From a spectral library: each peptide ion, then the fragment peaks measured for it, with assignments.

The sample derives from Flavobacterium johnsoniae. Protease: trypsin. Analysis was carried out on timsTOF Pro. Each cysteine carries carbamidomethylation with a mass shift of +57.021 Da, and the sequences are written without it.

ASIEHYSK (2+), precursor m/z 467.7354
249.095;245,249.118;96,267.109;60 EH internal
273.134;83,296.107;124,301.123;51
332.159;100 y5^2,397.209;579 y3,401.202;122 b4
430.175;452 EHY internal,432.215;698 y7^2,438.212;132
449.722;96,458.164;98,479.114;115
487.224;66,516.249;149 y4-H2O,534.260;462 y4
536.235;55,537.269;153,543.243;100
544.258;57,545.197;115,546.211;53
584.290;106,602.282;83,605.337;62
610.271;79,630.284;126,645.309;102
646.295;136,648.306;92,663.310;999 y5
664.329;185,666.527;45,674.334;79
700.308;68,740.374;134,776.394;907 y6
776.404;64,789.368;107,845.407;138 y7-H2O
856.414;87,863.402;53,863.427;187 y7
873.412;81
Reliability: confident